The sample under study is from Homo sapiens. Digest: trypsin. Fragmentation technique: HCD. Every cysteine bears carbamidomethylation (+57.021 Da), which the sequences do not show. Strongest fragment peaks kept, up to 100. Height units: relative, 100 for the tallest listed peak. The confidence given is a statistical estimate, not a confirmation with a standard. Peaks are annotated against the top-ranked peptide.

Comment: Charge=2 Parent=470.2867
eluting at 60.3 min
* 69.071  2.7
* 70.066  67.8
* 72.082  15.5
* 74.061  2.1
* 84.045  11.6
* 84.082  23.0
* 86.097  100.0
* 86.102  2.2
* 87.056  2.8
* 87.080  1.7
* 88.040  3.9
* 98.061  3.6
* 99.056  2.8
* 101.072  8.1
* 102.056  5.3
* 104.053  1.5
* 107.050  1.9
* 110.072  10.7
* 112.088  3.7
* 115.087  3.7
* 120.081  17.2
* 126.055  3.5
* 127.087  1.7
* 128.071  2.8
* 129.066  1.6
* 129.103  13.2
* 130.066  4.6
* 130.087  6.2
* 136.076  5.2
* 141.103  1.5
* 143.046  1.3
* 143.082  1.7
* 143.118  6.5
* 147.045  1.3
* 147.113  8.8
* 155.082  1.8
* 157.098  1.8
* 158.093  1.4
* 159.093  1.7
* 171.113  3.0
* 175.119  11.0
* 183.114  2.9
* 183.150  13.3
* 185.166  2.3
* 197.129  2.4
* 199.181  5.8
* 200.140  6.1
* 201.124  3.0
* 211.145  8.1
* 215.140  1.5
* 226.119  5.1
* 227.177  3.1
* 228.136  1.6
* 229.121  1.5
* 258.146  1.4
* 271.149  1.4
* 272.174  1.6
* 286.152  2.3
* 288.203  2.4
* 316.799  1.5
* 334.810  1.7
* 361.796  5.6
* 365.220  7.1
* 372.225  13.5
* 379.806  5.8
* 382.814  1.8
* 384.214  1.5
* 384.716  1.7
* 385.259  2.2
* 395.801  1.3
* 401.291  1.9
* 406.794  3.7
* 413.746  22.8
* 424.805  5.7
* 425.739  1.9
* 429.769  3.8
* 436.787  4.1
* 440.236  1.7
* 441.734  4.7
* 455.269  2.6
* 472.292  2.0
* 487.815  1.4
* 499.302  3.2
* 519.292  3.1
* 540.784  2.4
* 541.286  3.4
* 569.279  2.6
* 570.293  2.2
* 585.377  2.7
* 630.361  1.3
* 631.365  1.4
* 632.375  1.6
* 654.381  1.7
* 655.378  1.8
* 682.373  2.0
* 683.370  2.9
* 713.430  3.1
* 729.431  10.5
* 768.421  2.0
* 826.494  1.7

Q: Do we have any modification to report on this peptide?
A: No reportable modification.

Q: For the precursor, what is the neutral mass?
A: Neutral mass = 2 × (m/z − 1.00728) = 938.559 Da.

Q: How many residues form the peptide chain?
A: The peptide is 8 residues long.

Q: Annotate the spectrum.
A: y1 147.113; y3 372.225; y4 519.292; y5 632.375; y6 729.431; y6++ 365.220; y7++ 413.746; b2 211.145; y1-H2O 129.103; y1-NH3 130.087; y2-NH3 258.146; a2 183.150; internal-PQ 226.119; internal-PPLF 455.269; immonium P 70.066; immonium Q-NH3 84.045; immonium K-NH3 84.082; immonium L/I 86.097; immonium Q 101.072; immonium F 120.081

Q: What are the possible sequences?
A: IPPLFPQK, probability 0.99

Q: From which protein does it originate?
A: Cell cycle and apoptosis regulator protein 2 (CCAR2, Q8N163), residues 155 to 162.

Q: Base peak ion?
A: What appears at m/z 86.097 is immonium L/I, namely the immonium ion of leucine or isoleucine.

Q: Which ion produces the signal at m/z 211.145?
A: At m/z 211.145: b2, corresponding to the first 2 residues (IP), charge 1+.

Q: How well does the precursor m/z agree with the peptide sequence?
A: Expected m/z 470.2867; deviation -0.1 ppm.